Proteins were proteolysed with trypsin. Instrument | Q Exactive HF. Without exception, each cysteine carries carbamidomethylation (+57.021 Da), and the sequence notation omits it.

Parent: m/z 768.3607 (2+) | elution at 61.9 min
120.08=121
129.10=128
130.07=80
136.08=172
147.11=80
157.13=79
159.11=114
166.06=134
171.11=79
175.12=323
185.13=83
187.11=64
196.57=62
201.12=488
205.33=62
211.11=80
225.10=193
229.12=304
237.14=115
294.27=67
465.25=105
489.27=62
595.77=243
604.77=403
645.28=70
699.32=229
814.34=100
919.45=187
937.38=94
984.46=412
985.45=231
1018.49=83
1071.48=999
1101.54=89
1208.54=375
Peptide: DIVHSGLDYTMER
Posterior probability: 0.99
Alternatives: none
Modifications: none | Calculated monoisotopic mass: 1534.7086 Da | Backbone bonds with an ion: 8 of 12 | Order not fixed by the main ion series: D1-I2, G6-L7, Y9-T10, M11-E12
Peak annotations: 136.08 (Imm-Y), 171.11 (int GL), 175.12 (y1), 201.12 (a2), 211.11 (b2-18), 225.10 (int HS), 229.12 (b2), 237.14 (int VH), 465.25 (b4), 595.77 (y10-18(2+)), 604.77 (y10(2+)), 699.32 (y5), 814.34 (y6), 984.46 (y8), 1071.48 (y9), 1101.54 (b10), 1208.54 (y10)